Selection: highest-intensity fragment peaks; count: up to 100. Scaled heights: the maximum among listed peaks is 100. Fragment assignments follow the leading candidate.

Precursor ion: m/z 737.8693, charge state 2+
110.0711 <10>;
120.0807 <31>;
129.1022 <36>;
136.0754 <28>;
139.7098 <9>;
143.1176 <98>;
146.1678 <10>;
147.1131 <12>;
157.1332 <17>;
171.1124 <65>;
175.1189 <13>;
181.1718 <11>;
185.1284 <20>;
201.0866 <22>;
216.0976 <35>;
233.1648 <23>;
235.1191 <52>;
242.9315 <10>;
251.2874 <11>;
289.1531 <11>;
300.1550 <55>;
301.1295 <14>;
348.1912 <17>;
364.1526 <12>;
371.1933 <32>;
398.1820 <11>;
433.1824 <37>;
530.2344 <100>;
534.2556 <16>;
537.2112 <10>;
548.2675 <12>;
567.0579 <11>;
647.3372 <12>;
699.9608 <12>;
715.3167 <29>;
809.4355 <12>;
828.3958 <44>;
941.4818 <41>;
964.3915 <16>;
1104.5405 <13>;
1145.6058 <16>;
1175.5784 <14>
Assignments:
433.1824 → y3
530.2344 → y4
715.3167 → y6
828.3958 → y7
941.4818 → y8
1104.5405 → y9
1175.5784 → y10
171.1124 → b2
300.1550 → b3
371.1933 → b4
534.2556 → b5
647.3372 → b6
143.1176 → a2
157.1332 → int(LA-CO)
185.1284 → int(LA)
201.0866 → int(EA)
235.1191 → int(PH)
301.1295 → int(HY)
348.1912 → int(AYL)
398.1820 → int(PHY)
110.0711 → immonium H
136.0754 → immonium Y
First choice: AVEAYLLANPHYN, almost certain, 99%
Mods: none
Chemical formula: C68H99N17O20
Precursor mass error: -0.8 ppm
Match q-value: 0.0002
Observed mass: 1473.724 Da

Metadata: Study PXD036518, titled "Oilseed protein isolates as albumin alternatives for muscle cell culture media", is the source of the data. Recorded for this sample: organism: Glycine max; material: soybean protein isolate; extract: alkaline extraction, acid precipitation, soluble at pH 7.2, ultrafiltration 3 kDa. The digesting enzyme was trypsin. Data were collected with HCD fragmentation on Orbitrap Exploris 480.